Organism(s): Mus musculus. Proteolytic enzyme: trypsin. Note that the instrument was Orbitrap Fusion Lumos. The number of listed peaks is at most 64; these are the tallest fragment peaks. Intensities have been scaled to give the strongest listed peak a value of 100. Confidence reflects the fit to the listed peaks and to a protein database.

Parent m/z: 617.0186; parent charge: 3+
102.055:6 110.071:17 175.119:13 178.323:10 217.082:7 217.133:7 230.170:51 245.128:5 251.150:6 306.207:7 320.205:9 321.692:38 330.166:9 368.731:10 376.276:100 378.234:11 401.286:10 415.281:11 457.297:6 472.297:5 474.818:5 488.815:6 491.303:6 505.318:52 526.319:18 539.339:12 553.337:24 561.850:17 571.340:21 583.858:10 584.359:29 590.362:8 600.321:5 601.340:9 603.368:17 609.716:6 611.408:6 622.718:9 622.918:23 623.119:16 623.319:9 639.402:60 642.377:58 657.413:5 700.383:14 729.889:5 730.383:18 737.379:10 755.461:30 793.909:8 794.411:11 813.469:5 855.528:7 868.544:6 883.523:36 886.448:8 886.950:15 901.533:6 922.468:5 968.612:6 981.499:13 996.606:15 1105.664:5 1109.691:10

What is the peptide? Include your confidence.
{"[TMT6plex]-NLS[Phospho]LPFILHEK[TMT6plex]": 0.99}

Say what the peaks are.
imm. E 102.055
imm. H 110.071
internal-PF-CO 217.133
cleaved tag 230.170
internal-PF 245.128
internal-LH 251.150
y3^2 321.692
y1 376.276
y4^2 378.234
b2 457.297
y2 505.318
b3-H3PO4 526.319
prec-H3PO4^3 584.359
b4-H3PO4 639.402
y3 642.377
b4 737.379
y4 755.461
y5 868.544
b6-H3PO4 883.523
b6 981.499
b7-H3PO4 996.606
b8-H3PO4 1109.691

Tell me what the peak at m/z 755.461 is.
Peak at m/z 755.461, assigned y4: the last 4 residues (LHEK), charge 1+.

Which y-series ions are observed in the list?
y1, y2, y3, y4 and y5.

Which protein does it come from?
Cationic amino acid transporter 2 (Slc7a2, P18581), residues 643 to 653.